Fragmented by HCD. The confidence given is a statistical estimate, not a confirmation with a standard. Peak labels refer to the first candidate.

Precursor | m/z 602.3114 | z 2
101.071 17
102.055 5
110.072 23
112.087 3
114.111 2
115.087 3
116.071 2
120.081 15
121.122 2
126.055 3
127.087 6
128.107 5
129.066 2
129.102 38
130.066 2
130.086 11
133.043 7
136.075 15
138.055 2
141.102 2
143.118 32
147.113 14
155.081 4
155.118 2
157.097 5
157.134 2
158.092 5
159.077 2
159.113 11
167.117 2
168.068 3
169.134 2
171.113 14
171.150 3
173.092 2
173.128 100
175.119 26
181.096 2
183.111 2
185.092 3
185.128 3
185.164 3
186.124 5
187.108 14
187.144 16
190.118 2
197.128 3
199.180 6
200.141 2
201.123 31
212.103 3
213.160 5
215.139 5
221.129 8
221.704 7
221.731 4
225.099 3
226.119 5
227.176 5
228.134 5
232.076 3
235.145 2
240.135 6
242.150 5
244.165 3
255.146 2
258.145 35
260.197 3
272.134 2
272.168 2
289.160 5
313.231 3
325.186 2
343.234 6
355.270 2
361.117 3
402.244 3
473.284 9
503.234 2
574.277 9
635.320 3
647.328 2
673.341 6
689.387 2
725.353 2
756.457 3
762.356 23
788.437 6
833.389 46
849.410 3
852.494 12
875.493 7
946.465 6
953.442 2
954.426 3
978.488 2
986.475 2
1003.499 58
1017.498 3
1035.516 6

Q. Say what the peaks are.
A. {"175.119": "y1 +R", "289.160": "y2 +N", "402.244": "y3 +I", "473.284": "y4 +A", "762.356": "y6 +C(cam)E", "833.389": "y7 +A", "1003.499": "y9 +GL", "201.123": "b2 +TV", "258.145": "b3 +G", "158.092": "y1-NH3", "272.134": "y2-NH3", "986.475": "y9-NH3", "183.111": "b2-H2O", "240.135": "b3-H2O", "173.128": "a2", "129.102": "internal-VG-CO", "143.118": "internal-GL-CO", "157.097": "internal-VG", "157.134": "internal-LA-CO", "171.113": "internal-GL", "185.128": "internal-LA", "200.141": "internal-IN-CO", "228.134": "internal-IN", "232.076": "internal-AC(cam)", "242.150": "internal-GLA", "361.117": "internal-AC(cam)E", "102.055": "E immonium", "112.087": "R-NH3 immonium", "133.043": "C(cam) immonium"}

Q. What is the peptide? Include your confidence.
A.
- TVGLAC(cam)EAINR, 99%

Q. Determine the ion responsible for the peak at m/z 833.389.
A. m/z 833.389 is identified as y7, representing the last 7 residues (ACEAINR), charge 1+.

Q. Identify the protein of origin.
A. DnaJ homolog subfamily C member 13 (DNAJC13, O75165), residues 2105 to 2115.

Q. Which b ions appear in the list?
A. b2 and b3.

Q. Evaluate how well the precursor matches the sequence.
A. Calculated m/z: 602.3112; error: +0.4 ppm.